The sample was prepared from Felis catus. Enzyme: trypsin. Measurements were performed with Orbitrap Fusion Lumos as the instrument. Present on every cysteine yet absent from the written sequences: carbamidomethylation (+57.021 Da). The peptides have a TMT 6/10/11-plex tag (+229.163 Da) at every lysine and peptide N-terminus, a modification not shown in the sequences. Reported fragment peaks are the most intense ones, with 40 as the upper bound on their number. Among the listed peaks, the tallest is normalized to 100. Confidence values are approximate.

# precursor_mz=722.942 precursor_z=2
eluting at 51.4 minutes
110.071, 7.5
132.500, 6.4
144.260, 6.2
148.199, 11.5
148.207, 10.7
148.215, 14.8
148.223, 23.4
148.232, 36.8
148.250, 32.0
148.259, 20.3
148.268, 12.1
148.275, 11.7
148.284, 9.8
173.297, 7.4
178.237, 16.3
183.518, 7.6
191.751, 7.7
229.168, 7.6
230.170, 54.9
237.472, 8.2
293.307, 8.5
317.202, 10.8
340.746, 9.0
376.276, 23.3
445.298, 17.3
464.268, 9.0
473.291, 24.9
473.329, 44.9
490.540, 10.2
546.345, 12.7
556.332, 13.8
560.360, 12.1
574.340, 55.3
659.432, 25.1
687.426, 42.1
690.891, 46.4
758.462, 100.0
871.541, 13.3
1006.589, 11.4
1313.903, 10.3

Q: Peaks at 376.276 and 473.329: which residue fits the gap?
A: Gap 97.053: proline (P), residue mass 97.053.

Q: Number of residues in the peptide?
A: Number of residues: 10.

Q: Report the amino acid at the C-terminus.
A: K (lysine).

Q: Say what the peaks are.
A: [(376.276, "y1 +K"), (473.329, "y2 +P"), (560.360, "y3 +S"), (758.462, "y5 +PT"), (871.541, "y6 +I"), (317.202, "b1 +S"), (473.291, "b3 +GV"), (574.340, "b4 +T"), (687.426, "b5 +I"), (556.332, "b4-18"), (445.298, "a3"), (546.345, "a4"), (659.432, "a5"), (230.170, "intact tag")]

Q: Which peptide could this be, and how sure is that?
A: SGVTIPTSPK - firm

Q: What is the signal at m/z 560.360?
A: m/z 560.360 = y3; the last 3 residues (SPK), charge 1+.